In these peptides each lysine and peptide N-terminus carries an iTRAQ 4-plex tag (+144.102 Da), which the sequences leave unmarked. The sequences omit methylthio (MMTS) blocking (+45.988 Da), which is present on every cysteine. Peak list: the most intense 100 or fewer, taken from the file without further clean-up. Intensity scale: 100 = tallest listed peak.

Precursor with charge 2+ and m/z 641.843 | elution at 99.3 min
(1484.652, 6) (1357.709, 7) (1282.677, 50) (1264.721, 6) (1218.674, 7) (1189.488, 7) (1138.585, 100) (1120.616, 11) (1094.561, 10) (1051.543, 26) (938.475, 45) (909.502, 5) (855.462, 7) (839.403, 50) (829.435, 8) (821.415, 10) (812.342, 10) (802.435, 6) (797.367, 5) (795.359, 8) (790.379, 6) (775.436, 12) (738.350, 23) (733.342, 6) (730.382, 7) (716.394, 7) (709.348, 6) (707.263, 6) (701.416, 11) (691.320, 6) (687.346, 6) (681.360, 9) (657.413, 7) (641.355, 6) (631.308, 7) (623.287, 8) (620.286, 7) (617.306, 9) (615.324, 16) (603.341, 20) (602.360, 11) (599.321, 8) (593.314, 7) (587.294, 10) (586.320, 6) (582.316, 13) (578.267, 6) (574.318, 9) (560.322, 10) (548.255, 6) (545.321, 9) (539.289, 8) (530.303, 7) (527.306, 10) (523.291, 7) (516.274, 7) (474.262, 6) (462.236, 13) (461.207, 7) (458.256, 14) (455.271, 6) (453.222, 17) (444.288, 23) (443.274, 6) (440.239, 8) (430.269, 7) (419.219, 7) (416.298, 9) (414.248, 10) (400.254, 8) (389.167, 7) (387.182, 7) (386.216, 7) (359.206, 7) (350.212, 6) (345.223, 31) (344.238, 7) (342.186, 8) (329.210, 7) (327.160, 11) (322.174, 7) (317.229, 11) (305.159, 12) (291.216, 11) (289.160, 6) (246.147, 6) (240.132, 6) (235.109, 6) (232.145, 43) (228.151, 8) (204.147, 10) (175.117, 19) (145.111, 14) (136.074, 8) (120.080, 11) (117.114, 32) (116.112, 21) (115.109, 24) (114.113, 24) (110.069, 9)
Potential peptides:
#1 SIVTGVEMFR: 99%
Modifications: only the fixed ones | Elemental formula: C54[13C]3H95N14[15N]O16S | Monoisotopic mass: 1281.6873 Da | Explained intensity: 42% | Bond coverage: 8 of 9 | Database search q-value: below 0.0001 | Taxon: Acidithiobacillus ferrooxidans
Marked peaks: 114.113 is reporter ion, 115.109 is reporter ion, 116.112 is reporter ion, 117.114 is reporter ion, 120.080 is imm. F, 175.117 is y1, 204.147 is a1, 232.145 is b1, 305.159 is y2-NH3, 317.229 is a2, 345.223 is b2, 387.182 is int TGVE, 416.298 is a3, 444.288 is b3, 453.222 is y3, 602.360 is b5, 701.416 is b6, 738.350 is y6, 839.403 is y7, 938.475 is y8, 1051.543 is y9, 1282.677 is p

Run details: The biological material was derived from Acidithiobacillus ferrooxidans ATCC 53993. The sample: strain: ATCC 53993; material: cells; itraq mix: control (114), adapted to 100 mM CdSO4 (115), 60 min shock in 75 mM CdSO4 (116). Digestion enzyme: trypsin. The instrument in this experiment was TripleTOF 5600.